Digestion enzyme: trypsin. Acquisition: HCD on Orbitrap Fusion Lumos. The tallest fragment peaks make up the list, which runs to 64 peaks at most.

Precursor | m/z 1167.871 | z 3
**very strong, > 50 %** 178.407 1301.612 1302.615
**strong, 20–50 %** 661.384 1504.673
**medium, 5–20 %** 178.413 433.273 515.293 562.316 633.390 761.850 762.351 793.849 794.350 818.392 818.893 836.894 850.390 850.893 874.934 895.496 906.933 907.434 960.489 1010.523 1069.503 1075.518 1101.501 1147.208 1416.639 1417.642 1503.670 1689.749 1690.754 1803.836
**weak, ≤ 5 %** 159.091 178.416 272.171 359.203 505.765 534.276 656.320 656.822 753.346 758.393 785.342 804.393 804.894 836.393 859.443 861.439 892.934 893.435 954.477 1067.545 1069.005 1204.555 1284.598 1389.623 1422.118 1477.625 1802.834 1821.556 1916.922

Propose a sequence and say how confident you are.
(tmtpro)-QEVPHDGPM(ox)C(cam)DLLWSDPEDTTGWGVSPR - near certain

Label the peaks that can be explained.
{"y12 isotope": 1302.615, "y12": 1301.612, "b3": 661.384, "y14 isotope": 1504.673, "b11++ isotope": 794.350, "y15 isotope": 1690.754, "y14": 1503.670, "y9": 960.489, "b12++ isotope": 850.893, "b2": 562.316, "b11++": 793.849, "b6": 1010.523, "b13++ isotope": 907.434, "y15": 1689.749, "b5": 895.496, "b12++": 850.390, "y13 isotope": 1417.642, "b13++": 906.933, "y5": 515.293, "y13": 1416.639, "y16 isotope": 1803.836, "b1": 433.273, "y10": 1075.518, "a3": 633.390, "y3": 359.203, "y16": 1802.834, "y2": 272.171, "b7++": 534.276, "y7": 758.393, "b6++": 505.765, "imm W": 159.091, "b7": 1067.545, "b9++": 656.320, "y8": 859.443, "y11": 1204.555, "b11-NH3++": 785.342}